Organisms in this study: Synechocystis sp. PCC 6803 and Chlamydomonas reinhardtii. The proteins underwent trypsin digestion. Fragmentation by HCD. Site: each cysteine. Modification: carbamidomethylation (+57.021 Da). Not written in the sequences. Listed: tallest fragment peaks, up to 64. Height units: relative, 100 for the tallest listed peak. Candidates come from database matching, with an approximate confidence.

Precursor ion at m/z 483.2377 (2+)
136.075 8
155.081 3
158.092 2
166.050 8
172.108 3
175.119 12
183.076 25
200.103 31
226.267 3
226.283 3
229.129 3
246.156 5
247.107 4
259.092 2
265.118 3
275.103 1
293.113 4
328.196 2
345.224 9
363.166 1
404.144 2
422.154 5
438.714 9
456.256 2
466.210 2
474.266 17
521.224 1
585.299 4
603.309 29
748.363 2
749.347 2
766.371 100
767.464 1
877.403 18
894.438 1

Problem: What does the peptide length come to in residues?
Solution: Number of residues: 8.

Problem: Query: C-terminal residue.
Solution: R, that is, arginine.

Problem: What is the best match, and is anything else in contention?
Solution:
1. AQYEEVAR: 99%

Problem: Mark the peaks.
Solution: 136.075 (imm Y), 158.092 (y1-NH3+), 172.108 (a2+), 175.119 (y1+), 183.076 (b2-NH3+), 200.103 (b2+), 229.129 (y2-NH3+), 246.156 (y2+), 259.092 (internal-EE), 265.118 (internal-YE-CO), 275.103 (internal-YE-H2O), 293.113 (internal-YE), 328.196 (y3-NH3+), 345.224 (y3+), 363.166 (b3+), 404.144 (internal-YEE-H2O), 422.154 (internal-YEE), 438.714 (y7-H2O++), 456.256 (y4-H2O+), 474.266 (y4+), 521.224 (internal-YEEV), 585.299 (y5-H2O+), 603.309 (y5+), 748.363 (y6-H2O+), 749.347 (y6-NH3+), 766.371 (y6+), 877.403 (y7-NH3+), 894.438 (y7+)

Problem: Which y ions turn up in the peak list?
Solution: y1, y2, y3, y4, y5, y6 and y7.